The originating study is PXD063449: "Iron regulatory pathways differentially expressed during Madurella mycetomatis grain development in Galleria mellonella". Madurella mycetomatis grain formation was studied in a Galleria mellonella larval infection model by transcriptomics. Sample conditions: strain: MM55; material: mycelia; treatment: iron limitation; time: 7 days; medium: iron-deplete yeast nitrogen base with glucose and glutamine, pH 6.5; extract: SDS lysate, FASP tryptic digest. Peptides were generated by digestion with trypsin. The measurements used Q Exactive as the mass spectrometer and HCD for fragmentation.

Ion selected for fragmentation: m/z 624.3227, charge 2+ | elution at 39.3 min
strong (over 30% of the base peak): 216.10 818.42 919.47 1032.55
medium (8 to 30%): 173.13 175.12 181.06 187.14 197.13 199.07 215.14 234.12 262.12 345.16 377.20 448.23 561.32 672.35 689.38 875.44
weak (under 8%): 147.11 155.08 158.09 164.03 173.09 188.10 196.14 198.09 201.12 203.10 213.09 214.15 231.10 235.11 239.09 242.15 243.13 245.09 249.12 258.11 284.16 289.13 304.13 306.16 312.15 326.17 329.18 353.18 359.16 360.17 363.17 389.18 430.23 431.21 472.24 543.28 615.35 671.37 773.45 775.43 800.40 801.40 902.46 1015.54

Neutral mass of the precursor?
The expression (m/z − 1.00728) × 2 evaluates to 1246.631 Da.

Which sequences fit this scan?
SQITEQLAAMR, 0.99

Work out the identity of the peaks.
y1-NH3 (158.09); y1 (175.12); int(IT-CO) (187.14); a2 (188.10); int(IT-H2O) (197.13); b2-H2O (198.09); b2-NH3 (199.07); int(TE-CO) (203.10); int(TE-H2O) (213.09); int(QI-CO) (214.15); int(IT) (215.14); b2 (216.10); int(TE) (231.10); int(QI) (242.15); int(EQ) (258.11); y2-NH3 (289.13); y2 (306.16); b3-NH3 (312.15); b3 (329.18); int(TEQ) (359.16); y3-NH3 (360.17); y3 (377.20); b4 (430.23); y4-NH3 (431.21); y4 (448.23); int(QITE) (472.24); y5 (561.32); y6-NH3 (672.35); y6 (689.38); y7-NH3 (801.40); y7 (818.42); y8 (919.47); y9 (1032.55)